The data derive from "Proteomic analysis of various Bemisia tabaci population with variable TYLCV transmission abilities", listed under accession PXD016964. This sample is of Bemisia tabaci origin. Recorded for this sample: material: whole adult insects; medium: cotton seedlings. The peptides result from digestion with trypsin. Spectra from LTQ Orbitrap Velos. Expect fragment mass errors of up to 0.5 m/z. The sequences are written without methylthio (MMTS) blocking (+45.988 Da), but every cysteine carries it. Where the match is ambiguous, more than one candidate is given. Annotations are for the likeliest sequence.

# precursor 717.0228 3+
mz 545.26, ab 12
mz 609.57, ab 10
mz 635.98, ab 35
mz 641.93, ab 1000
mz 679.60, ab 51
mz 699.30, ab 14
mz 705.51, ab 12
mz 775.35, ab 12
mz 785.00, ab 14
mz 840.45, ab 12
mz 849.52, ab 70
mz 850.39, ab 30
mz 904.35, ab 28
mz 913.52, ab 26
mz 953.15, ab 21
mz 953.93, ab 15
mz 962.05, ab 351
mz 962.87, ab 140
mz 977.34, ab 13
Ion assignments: 904.35 = y7 | 849.52 = y13 2+ | 913.52 = y14 2+ | 962.05 = y15 2+ | 641.93 = y15 3+
Candidate sequences:
1. ILPKEEWTTFEDDQKNR | good, 90%
Modifications: none
Chemical formula: C95H145N25O32
Error: -1.0 ppm
Explained intensity: 79%
Bond coverage: 4 of 16
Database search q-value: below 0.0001
Source protein: Cytochrome b-c1 complex subunit 7 (BEMITA_LOCUS4059, A0A9P0EYU3)
Residues: 77-93
Organism: Bemisia tabaci
Neutral mass: 2148.047 Da